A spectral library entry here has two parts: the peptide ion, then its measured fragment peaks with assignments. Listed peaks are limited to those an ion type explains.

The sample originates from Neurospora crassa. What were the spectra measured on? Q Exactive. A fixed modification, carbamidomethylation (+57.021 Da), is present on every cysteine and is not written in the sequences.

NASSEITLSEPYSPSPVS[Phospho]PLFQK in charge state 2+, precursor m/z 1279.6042
m=101.071 i=284 = imm(Q), m=120.081 i=771 = imm(F)
m=129.103 i=550 = y1-H2O, m=136.076 i=436 = imm(Y)
m=147.114 i=210 = y1, m=158.092 i=289 = a2
m=167.082 i=288 = int. SP-H2O, m=169.134 i=220 = int. PV-CO
m=185.093 i=204 = int. SP, m=186.088 i=785 = b2
m=197.129 i=251 = int. PV, m=211.144 i=197 = int. PL
m=215.139 i=268 = int. IT, m=217.083 i=244 = int. SE
m=257.162 i=232 = y2-H2O, m=258.144 i=348 = y2-NH3
m=273.120 i=266 = b3, m=275.172 i=285 = y2
m=286.104 i=240 = int. SSE-H2O, m=304.116 i=230 = int. SSE
m=342.141 i=251 = b4-H2O, m=422.242 i=371 = y3
m=471.184 i=657 = b5-H2O, m=489.193 i=485 = b5
m=602.280 i=268 = b6, m=632.379 i=999 = y5
m=685.320 i=354 = b7-H2O, m=686.309 i=248 = b7-NH3
m=701.401 i=403 = y6-H3PO4, m=703.329 i=221 = b7
m=798.398 i=204 = b8-H2O, m=799.390 i=206 = b8-H2O isotope
m=897.522 i=613 = y8-H3PO4, m=995.507 i=327 = y8
m=1081.606 i=507 = y10-H3PO4, m=1428.756 i=526 = y13-H3PO4
Estimated probability: 99%

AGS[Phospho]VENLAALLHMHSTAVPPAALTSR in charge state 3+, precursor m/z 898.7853
m=101.072 i=69 = a2, m=102.056 i=84 = imm(E)
m=110.072 i=419 = imm(H), m=112.087 i=88 = imm(R-NH3)
m=129.067 i=60 = b2, m=141.103 i=304 = int. PA-CO
m=169.097 i=151 = int. PA, m=171.114 i=73 = int. AV
m=175.119 i=308 = y1, m=197.129 i=74 = int. VP
m=198.088 i=236 = b3-H3PO4, m=228.135 i=62 = int. NL
m=240.134 i=98 = int. PAA, m=269.107 i=77 = int. HM
m=296.066 i=72 = b3, m=297.157 i=237 = b4-H3PO4
m=358.212 i=88 = y7 2+, m=406.736 i=246 = y8 2+
m=426.196 i=103 = b5-H3PO4, m=653.320 i=92 = b7-H3PO4
m=715.411 i=181 = y7, m=788.403 i=78 = y15 2+
m=795.436 i=103 = y8-NH3, m=812.465 i=999 = y8
m=911.532 i=115 = y9, m=982.571 i=88 = y10
m=1083.629 i=123 = y11, m=1084.619 i=64 = y11 isotope
m=1170.654 i=202 = y12, m=1307.710 i=176 = y13
m=1438.744 i=64 = y14, m=1439.750 i=70 = y14 isotope
Estimated probability: 99%

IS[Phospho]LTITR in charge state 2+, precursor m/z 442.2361
m=112.087 i=176 = imm(R-NH3), m=157.110 i=75 = y1-H2O
m=158.092 i=197 = y1-NH3, m=175.119 i=999 = y1
m=183.113 i=294 = b2-H3PO4, m=259.139 i=197 = y2-NH3
m=276.166 i=153 = y2, m=372.224 i=83 = y3-NH3
m=389.250 i=149 = y3, m=490.300 i=337 = y4
m=603.383 i=186 = y5, m=672.406 i=417 = y6-H3PO4
Estimated probability: 99%